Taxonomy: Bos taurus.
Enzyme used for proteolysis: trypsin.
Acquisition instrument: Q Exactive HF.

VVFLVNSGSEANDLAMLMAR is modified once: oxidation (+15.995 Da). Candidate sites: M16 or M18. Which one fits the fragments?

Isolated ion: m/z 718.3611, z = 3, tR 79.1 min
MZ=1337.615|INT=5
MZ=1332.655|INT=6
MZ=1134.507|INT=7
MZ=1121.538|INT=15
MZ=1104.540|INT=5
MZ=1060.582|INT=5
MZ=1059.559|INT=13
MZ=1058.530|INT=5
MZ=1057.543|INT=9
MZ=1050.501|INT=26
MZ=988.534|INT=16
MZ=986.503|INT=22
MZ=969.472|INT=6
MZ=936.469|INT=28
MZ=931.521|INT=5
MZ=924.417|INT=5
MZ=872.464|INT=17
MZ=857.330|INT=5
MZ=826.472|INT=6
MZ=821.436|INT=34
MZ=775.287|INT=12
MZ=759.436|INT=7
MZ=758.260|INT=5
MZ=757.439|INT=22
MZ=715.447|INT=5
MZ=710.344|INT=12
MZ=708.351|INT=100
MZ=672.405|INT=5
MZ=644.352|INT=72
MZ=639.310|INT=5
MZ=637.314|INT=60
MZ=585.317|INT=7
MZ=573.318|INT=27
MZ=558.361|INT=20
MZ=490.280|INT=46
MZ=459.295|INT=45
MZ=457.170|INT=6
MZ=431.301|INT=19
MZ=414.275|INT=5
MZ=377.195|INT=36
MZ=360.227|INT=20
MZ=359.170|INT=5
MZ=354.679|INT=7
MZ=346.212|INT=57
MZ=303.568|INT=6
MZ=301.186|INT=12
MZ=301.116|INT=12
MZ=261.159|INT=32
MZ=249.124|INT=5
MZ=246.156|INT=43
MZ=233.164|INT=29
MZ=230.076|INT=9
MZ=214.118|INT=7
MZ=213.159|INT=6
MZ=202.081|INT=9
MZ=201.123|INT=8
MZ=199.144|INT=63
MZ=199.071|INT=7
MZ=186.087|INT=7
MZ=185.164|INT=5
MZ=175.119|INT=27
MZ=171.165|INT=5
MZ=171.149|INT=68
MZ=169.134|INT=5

The modification is placed on M16, which gives VVFLVNSGSEANDLAM(+15.99)LMAR. ion(s): y3 at 377.195 and y4 at 490.280 | fits: M16 | does not fit: M18.

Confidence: 0.99
Annotation: 175.119 (y1 +R); 246.156 (y2 +A); 377.195 (y3 +M); 490.280 (y4 +L); 637.314 (y5 +M(+15.99)); 708.351 (y6 +A); 354.679 (y6^2); 821.436 (y7 +L); 936.469 (y8 +D); 1050.501 (y9 +N); 1121.538 (y10 +A); 1337.615 (y12 +SE); 199.144 (b2 +VV); 346.212 (b3 +F); 459.295 (b4 +L); 558.361 (b5 +V); 672.405 (b6 +N); 759.436 (b7 +S); 573.318 (y5-CH4SO); 644.352 (y6-CH4SO); 757.439 (y7-CH4SO); 872.464 (y8-CH4SO); 986.503 (y9-CH4SO); 1057.543 (y10-CH4SO); 171.149 (a2); 431.301 (a4); 185.164 (internal LV-CO); 186.087 (internal AN); 202.081 (internal NS); 213.159 (internal LV); 214.118 (internal VN); 230.076 (internal ND); 233.164 (internal FL-CO); 261.159 (internal FL); 301.116 (internal AND); 360.227 (internal VFL)